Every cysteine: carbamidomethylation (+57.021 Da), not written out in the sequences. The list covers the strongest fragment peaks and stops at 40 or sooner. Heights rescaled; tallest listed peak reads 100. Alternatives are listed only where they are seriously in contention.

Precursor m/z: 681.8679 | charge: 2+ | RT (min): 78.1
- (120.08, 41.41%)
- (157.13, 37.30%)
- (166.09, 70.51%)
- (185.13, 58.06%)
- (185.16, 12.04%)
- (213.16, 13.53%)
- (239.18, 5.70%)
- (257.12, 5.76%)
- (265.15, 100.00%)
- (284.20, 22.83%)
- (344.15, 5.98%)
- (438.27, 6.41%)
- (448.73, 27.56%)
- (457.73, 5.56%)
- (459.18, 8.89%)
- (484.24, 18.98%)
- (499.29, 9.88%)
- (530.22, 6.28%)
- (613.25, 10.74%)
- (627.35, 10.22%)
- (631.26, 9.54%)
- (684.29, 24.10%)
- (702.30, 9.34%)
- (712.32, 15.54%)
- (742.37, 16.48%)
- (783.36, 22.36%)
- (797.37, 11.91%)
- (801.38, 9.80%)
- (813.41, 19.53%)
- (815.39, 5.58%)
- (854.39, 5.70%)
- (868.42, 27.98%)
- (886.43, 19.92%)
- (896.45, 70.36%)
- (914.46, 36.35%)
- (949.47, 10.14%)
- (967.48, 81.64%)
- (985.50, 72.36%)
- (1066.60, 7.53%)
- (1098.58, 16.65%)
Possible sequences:
  ALVSQQDATAIVF	firm
Explained intensity: 73%
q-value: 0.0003
Protein match: Beta-glucosidase cel3A (SMACR_04515, A0A8S8ZR20)
Protein positions: 504-516
Taxon: Sordaria macrospora
Observed mass: 1361.721 Da
Termini: one end was not made by the enzyme
Identified fragments: 265.15 = y(2) | 967.48 = b(10)-18 | 985.50 = b(10) | 166.09 = y(1) | 896.45 = b(9)-18 | 185.13 = b(2) | 120.08 = Imm-F | 157.13 = a(2) | 914.46 = b(9) | 284.20 = b(3) | 813.41 = b(8) | 1098.58 = b(11) | 742.37 = b(7) | 213.16 = internal-LV | 185.16 = internal-LV-28 | 627.35 = b(6) | 499.29 = b(5) | 459.18 = internal-SQQD | 344.15 = internal-SQQ | 257.12 = internal-QQ

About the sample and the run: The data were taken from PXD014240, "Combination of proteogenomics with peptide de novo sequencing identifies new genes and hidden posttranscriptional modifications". This sample is of Sordaria macrospora origin. Digestion enzyme: trypsin.